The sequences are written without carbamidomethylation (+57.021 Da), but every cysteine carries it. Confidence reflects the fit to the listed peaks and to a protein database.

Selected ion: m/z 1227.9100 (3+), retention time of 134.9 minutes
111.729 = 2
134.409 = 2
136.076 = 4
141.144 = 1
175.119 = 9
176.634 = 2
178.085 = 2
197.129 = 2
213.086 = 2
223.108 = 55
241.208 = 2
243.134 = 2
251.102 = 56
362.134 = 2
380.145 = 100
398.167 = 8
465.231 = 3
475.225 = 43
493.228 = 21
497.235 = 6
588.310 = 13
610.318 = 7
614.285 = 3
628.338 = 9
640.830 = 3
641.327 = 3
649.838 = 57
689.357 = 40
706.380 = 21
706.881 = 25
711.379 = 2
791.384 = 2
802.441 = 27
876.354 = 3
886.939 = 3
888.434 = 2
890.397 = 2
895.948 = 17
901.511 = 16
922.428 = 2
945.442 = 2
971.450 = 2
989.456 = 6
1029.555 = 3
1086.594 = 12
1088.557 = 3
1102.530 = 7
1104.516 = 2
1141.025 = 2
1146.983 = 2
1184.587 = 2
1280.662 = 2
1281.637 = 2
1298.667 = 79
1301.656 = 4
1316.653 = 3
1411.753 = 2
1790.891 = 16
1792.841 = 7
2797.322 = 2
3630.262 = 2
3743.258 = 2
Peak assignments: y1 +R (175.12), y4 +GNE (475.23), y5 +I (588.31), y6 +T (689.36), y7 +I (802.44), y8 +V (901.51), y10 +GQ (1086.59), y12 +PD (1298.67), y12++ (649.84), y13 +L (1411.75), y13++ (706.38), y16 +SYE (1790.89), y16++ (895.95), y11-NH3 (1184.59), y12-H2O (1280.66), y12-NH3 (1281.64), y12-H2O++ (640.83), y12-NH3++ (641.33), y16-H2O++ (886.94), internal PD (213.09), internal SY-CO (223.11), internal EL (243.13), internal SY (251.10), internal SYE-H2O (362.13), internal SYE (380.15), internal PDGQ (398.17), internal SYEL (493.23), internal PDGQV (497.24), internal PDGQVI (610.32), imm Y (136.08), y13++ isotope (706.88)
Rank 1: DFEQEMVRAAASSSPERSYELPDGQVITIGNER, probable
Modified residues: none
Monoisotopic mass: 3680.7377 Da
Precursor mass error: -8.0 ppm
Explained intensity: 88%
Residues whose order the peaks leave open: D1-R17, S18-E20, P22-D23, G24-Q25, G30-E32

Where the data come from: This one is from Homo sapiens. Tandem mass spectra were obtained by HCD.